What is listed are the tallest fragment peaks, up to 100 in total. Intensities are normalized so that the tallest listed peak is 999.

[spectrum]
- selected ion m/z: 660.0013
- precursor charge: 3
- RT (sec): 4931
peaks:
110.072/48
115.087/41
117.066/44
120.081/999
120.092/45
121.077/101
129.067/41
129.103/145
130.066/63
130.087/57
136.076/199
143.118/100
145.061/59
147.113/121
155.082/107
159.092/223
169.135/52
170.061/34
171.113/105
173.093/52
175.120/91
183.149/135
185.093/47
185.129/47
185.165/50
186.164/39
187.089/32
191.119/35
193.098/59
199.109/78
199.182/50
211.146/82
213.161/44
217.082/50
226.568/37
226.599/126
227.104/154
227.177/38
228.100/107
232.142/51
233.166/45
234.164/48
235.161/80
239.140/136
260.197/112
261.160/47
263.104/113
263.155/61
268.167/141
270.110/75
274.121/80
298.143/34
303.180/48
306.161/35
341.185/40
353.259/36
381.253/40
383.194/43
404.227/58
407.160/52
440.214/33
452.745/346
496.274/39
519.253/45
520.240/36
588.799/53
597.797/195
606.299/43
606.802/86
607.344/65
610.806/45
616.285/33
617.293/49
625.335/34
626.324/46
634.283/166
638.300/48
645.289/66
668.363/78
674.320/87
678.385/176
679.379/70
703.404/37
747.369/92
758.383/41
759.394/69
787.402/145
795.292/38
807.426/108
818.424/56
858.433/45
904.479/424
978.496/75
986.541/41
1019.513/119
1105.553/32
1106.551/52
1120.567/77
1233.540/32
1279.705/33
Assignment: GSFDPLGLATDPEAFAELK (very high)
Mods: none
Calculated mass: 1976.9731 Da
Intensity explained: 42%
Cleavages seen: 13 of 18
Observed mass: 1976.982 Da
Specificity: one end was not made by the enzyme
Peaks accounted for:
| m/z | ion |
|---|---|
| 117.066 | a(2) |
| 120.081 | F immonium |
| 129.103 | y(1)-18 |
| 130.087 | y(1)-17 |
| 145.061 | b(2) |
| 147.113 | y(1) |
| 260.197 | y(2) |
| 268.167 | int. PLG |
| 274.121 | b(3)-18 |
| 298.143 | int. PEA |
| 381.253 | int. PLGL |
| 383.194 | int. DPLG |
| 407.160 | b(4) |
| 452.745 | y(8)^2 |
| 607.344 | y(5) |
| 617.293 | b(6) |
| 645.289 | int. PEAFAE |
| 674.320 | b(7) |
| 678.385 | y(6) |
| 787.402 | b(8) |
| 807.426 | y(7) |
| 858.433 | b(9) |
| 904.479 | y(8) |
| 1019.513 | y(9) |
| 1120.567 | y(10) |

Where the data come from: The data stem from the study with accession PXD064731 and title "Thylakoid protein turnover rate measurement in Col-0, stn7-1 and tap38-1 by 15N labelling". Source organism: Arabidopsis thaliana. The sample: strain: Col-0; genotype: wild type; treatment: 15N metabolic labelling. Digest: trypsin. MS/MS on Orbitrap Exploris 240, fragmentation by HCD.